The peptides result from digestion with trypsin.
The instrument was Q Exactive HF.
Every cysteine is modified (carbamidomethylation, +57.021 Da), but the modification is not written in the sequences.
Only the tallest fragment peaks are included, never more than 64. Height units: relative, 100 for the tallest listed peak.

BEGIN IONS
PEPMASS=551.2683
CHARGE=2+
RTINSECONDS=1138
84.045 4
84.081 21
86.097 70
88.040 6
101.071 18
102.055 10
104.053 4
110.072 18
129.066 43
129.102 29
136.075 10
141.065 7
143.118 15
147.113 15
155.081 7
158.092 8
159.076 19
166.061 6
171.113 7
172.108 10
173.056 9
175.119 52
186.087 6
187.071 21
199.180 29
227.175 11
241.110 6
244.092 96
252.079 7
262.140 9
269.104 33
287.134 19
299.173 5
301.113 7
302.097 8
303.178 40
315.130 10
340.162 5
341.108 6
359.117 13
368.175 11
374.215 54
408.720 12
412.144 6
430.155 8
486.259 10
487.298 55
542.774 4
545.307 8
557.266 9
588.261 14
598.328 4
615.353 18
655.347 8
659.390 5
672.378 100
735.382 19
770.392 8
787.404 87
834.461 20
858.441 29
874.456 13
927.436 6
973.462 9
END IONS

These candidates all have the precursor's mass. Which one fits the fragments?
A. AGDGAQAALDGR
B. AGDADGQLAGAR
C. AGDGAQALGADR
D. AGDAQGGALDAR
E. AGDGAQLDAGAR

B. Matches among the b and y ions: 6 for A, 13 for B, 6 for C, 8 for D and 8 for E.

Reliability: 99%
Peak labels: 84.045 Q-NH3 immonium; 86.097 L/I immonium; 88.040 D immonium; 101.071 a2; 129.066 b2; 158.092 y1-NH3; 159.076 int(DA-CO); 173.056 int(GD); 175.119 y1; 186.087 int(GQ); 187.071 int(DA); 244.092 b3; 287.134 a4; 299.173 int(GQL); 301.113 int(DGQ); 302.097 int(DAD); 303.178 y3; 315.130 b4; 359.117 int(GDAD); 374.215 y4; 412.144 b5-H2O; 430.155 b5; 487.298 y5; 598.328 y6-NH3; 615.353 y6; 655.347 y7-NH3; 672.378 y7; 787.404 y8; 858.441 y9; 973.462 y10